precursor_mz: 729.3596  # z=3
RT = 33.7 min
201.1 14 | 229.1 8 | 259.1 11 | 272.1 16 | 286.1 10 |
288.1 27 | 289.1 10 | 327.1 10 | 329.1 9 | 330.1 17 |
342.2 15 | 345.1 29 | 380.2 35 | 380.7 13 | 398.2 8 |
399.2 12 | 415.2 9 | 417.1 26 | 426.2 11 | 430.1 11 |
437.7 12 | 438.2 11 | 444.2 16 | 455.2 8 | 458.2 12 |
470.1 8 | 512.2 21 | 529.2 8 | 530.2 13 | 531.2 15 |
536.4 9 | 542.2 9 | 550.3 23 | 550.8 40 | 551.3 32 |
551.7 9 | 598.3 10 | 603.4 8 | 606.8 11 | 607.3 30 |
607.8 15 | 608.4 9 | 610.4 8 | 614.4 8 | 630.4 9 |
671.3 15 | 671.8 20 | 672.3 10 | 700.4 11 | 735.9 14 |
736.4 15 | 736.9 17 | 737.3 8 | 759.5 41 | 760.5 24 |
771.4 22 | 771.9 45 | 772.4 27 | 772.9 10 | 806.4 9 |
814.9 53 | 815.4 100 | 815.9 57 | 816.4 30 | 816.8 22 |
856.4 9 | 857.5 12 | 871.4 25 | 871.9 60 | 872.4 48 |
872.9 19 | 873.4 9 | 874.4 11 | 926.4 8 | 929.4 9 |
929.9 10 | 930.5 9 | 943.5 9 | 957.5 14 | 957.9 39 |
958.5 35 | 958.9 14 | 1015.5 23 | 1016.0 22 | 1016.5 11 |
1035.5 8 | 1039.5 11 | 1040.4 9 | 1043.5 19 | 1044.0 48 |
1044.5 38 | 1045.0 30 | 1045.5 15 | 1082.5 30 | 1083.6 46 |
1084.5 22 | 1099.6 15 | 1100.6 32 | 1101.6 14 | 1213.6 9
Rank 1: VGDGDLSAEEIPEN(deam)EVSLRR
Estimated confidence: 70%
Competing matches: anything else, probability 30%
Assigned peaks: 815.4: y14++, 871.9: y15++ or b17++, 1044.0: y19++, 771.9: y13++, 759.5: y6+, 550.8: y9++, 957.9: y17++, 380.2: y6++, 1100.6: y9+, 607.3: y10++, 760.5: y6+ iso1, 1015.5: y18++, 272.1: b3+, 444.2: b5+ or y3+, 736.4: y12++, 531.2: y4+, 1101.6: y9+ iso1, 857.5: y7-NH3+, 874.4: y7+, 426.2: b5-H2O+ or y3-H2O+, 929.4: y16++, 856.4: y7-H2O+, 329.1: b4+, 1213.6: y10+, 630.4: y5+

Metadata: The material is from Homo sapiens. Recorded for this sample: strain: HEK293A; material: cells; genotype: co-transfected NTD-RRP1B and CTD-PP1g split TurboID; treatment: biotin labeling; time: 4 h biotin labeling; extract: streptavidin affinity purification, on-bead digestion. Protein cleavage by trypsin. For these measurements the instrument was LTQ Orbitrap and fragmentation was done by HCD. Fragments were measured at unit resolution, so match them within 0.5 m/z.